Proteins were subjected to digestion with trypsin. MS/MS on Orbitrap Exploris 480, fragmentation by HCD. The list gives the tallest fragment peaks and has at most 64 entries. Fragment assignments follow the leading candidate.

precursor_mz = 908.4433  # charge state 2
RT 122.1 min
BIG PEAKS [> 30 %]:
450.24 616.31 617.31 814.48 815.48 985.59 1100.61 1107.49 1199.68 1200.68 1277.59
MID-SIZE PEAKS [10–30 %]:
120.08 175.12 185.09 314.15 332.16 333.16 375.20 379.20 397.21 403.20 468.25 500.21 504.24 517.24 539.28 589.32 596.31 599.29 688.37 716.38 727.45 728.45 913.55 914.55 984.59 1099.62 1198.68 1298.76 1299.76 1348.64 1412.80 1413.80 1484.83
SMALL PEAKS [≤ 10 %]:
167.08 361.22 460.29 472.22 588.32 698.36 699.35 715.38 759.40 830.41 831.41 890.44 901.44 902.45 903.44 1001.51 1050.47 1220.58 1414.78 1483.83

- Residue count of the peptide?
  It has 18 residues.

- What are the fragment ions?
  y1 +R at 175.12, y3 +AE at 375.20, y4 +E at 504.24, y6 +AL at 688.37, y7 +A at 759.40, y8 +M at 890.44, y9 +C(cam) at 1050.47, y10 +G at 1107.49, y11 +L at 1220.58, y12 +G at 1277.59, y13 +A at 1348.64, b4 at 397.21, b5 +A at 468.25, b6 +A at 539.28, b7 +G at 596.31, b4-H2O at 379.20, b5-H2O at 450.24

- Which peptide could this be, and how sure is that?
  (pyro)-QAITAAGLGC(cam)MAALEAER (almost certain, 99%)

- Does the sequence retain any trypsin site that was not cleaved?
  The peptide contains none.

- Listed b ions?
  b4, b5, b6 and b7.

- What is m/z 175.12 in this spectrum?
  m/z 175.12, ion y1, the last residue (R), charge 1+.